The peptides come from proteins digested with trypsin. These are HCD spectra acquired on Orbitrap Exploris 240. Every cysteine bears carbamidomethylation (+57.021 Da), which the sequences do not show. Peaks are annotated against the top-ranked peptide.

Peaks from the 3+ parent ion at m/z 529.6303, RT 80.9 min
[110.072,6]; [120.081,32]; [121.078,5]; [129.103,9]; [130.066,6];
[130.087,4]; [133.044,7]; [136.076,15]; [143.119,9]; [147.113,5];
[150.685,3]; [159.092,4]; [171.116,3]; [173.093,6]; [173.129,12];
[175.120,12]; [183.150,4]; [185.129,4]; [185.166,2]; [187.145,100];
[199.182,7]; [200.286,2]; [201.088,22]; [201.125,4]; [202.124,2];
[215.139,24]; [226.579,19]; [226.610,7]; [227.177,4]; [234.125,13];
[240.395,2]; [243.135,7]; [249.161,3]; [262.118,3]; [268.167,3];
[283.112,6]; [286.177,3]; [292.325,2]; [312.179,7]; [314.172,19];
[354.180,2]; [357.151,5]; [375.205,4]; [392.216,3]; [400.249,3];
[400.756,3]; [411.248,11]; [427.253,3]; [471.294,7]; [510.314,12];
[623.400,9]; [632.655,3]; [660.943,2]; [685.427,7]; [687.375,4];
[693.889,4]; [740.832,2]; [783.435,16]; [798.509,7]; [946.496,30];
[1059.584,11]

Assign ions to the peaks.
* 175.120 = y1 +R
* 312.179 = y2 +H
* 411.248 = y3 +V
* 510.314 = y4 +V
* 623.400 = y5 +L
* 783.435 = y6 +C
* 392.216 = y6++
* 946.496 = y7 +Y
* 1059.584 = y8 +I
* 215.139 = b2 +TL
* 286.177 = b3 +A
* 268.167 = b3-H2O
* 187.145 = a2
* 173.093 = AE-CO internal
* 185.129 = LA internal
* 199.182 = II-CO internal
* 201.088 = AE internal
* 227.177 = II internal
* 243.135 = EI internal
* 314.172 = LAE internal
* 427.253 = LAEI internal
* 110.072 = immonium H
* 133.044 = immonium C(cam)
* 136.076 = immonium Y

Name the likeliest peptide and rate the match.
- TLAEIIYCLVVHR (99%)

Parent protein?
(thale cress) hypothetical protein (AT9943_LOCUS2717, A0A7G2E0N1), residues 146 to 158; the same sequence is also encoded elsewhere (other genes: 3).